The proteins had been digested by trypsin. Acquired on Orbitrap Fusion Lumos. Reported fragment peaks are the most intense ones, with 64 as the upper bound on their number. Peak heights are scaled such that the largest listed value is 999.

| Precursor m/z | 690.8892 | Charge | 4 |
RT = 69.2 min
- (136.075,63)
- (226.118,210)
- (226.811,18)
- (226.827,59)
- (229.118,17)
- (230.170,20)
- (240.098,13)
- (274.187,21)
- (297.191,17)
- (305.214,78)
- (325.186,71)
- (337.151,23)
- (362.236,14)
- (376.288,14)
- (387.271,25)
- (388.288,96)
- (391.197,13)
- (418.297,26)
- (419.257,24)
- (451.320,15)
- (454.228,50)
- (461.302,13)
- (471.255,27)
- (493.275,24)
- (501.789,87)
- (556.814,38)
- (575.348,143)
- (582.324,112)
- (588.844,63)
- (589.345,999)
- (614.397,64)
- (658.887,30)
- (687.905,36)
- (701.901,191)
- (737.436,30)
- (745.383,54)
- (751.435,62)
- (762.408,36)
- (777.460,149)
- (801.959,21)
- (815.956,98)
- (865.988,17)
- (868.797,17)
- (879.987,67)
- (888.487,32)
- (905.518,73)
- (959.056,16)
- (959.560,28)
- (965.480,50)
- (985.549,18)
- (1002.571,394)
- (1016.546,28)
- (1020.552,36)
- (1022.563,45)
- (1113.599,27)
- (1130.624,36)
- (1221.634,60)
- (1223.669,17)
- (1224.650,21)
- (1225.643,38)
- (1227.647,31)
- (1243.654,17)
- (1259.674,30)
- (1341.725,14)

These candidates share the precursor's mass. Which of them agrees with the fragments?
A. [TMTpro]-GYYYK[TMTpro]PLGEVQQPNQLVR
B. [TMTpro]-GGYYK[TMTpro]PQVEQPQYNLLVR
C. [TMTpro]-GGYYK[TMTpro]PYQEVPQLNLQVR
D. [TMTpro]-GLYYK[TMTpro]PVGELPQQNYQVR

Answer: B
Count of matched b and y ions: 3 for A, 18 for B, 6 for C and 2 for D.

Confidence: firm, 99%
Interpreted peaks: 274.187 = y2 | 387.271 = y3 | 614.397 = y5 | 777.460 = y6 | 905.518 = y7 | 1002.571 = y8 | 501.789 = y8++ | 1130.624 = y9 | 1259.674 = y10 | 362.236 = b1 | 419.257 = b2 | 582.324 = b3 | 745.383 = b4 | 589.345 = b5++ | 701.901 = b7++ | 751.435 = b8++ | 815.956 = b9++ | 879.987 = b10++ | 888.487 = y7-NH3 | 985.549 = y8-NH3 | 493.275 = y8-NH3++ | 1113.599 = y9-NH3 | 1341.725 = y11-NH3 | 226.118 = int PQ | 229.118 = int VE | 325.186 = int PQV | 391.197 = int YNL | 454.228 = int PQVE | 136.075 = imm. Y | 305.214 = whole tag